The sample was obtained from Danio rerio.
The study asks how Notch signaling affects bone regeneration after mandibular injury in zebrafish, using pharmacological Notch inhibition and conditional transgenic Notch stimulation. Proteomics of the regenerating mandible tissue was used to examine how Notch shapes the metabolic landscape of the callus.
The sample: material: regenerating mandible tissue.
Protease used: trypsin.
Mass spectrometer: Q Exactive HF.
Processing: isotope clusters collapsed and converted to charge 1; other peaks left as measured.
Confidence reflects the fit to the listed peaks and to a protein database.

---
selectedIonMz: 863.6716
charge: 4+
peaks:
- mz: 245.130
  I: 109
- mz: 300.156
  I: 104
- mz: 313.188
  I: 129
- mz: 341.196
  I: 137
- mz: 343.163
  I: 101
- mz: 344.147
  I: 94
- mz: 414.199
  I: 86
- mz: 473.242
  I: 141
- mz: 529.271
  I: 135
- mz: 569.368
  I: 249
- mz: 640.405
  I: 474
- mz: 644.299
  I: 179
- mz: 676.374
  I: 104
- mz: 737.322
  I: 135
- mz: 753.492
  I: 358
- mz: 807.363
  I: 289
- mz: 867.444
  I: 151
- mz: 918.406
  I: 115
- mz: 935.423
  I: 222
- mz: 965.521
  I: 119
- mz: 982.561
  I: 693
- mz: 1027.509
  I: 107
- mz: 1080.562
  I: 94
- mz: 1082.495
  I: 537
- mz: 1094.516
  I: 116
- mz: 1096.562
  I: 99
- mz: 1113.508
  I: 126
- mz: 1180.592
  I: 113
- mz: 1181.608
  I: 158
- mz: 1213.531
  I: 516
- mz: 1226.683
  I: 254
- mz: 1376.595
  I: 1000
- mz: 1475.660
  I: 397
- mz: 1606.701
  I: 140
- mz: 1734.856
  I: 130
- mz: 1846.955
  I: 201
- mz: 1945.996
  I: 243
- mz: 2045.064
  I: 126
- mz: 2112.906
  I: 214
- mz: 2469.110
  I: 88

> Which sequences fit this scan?
- KVEIVAINDPFIDLDYMVYMFQYDSTHGK (confidence 99%)

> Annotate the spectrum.
1376.595 y11; 982.561 b9; 1082.495 y9; 1213.531 y10; 640.405 b6; 1475.660 y12; 753.492 b7; 807.363 y7; 1226.683 b11; 569.368 b5; 935.423 y8; 2112.906 y17; 644.299 y6; 473.242 DPFI internal; 1606.701 y13; 341.196 y3; 529.271 y5; 1113.508 y18 2+; 965.521 b9-NH3; 918.406 y8-NH3; 245.130 PF internal; 343.163 IND internal; 344.147 DLD internal; 414.199 AIND internal